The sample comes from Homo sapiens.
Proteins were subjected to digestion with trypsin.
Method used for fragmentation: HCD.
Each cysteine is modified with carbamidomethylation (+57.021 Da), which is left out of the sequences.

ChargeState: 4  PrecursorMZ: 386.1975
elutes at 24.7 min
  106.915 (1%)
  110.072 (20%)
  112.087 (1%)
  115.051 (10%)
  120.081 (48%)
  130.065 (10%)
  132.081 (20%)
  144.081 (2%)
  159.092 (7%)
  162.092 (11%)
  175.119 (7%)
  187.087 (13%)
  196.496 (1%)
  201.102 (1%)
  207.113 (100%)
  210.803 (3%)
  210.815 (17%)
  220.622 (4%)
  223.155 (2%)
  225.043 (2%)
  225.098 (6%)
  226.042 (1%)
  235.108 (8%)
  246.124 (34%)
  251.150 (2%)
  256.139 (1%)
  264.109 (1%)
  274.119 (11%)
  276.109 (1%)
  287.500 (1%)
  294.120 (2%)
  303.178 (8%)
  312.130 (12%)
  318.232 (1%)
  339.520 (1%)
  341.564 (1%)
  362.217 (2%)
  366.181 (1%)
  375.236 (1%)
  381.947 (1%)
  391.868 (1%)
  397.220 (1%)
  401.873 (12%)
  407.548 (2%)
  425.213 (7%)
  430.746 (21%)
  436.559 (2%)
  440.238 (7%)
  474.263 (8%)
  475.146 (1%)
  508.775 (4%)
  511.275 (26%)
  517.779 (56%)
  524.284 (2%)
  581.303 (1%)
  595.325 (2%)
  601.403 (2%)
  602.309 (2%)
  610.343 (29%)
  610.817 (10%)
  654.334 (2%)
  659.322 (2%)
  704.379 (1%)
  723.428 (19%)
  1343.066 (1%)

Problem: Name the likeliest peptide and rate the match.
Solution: SFSWSSHLVAHQR (confidence 99%)

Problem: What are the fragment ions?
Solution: imm(H) at 110.07; imm(R-NH3) at 112.09; imm(F) at 120.08; imm(W) at 159.09; y(1) at 175.12; a(2) at 207.11; y(3)++ at 220.62; int HL-CO at 223.16; int SH at 225.10; b(2) at 235.11; int SW-CO at 246.12; int HL at 251.15; y(4)++ at 256.14; int SW at 274.12; y(7)+++ at 287.50; int SSH-H2O at 294.12; y(2) at 303.18; int SSH at 312.13; y(6)++ at 362.22; y(10)+++ at 407.55; int SSHL at 425.21; y(7)++ at 430.75; y(11)+++ at 436.56; y(3) at 440.24; y(8)++ at 474.26; y(9)-H2O++ at 508.78; y(4) at 511.28; y(9)++ at 517.78; y(10)-NH3++ at 602.31; y(5) at 610.34; y(10)++ at 610.82; y(11)++ at 654.33; y(6) at 723.43

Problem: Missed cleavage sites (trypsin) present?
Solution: No site was missed.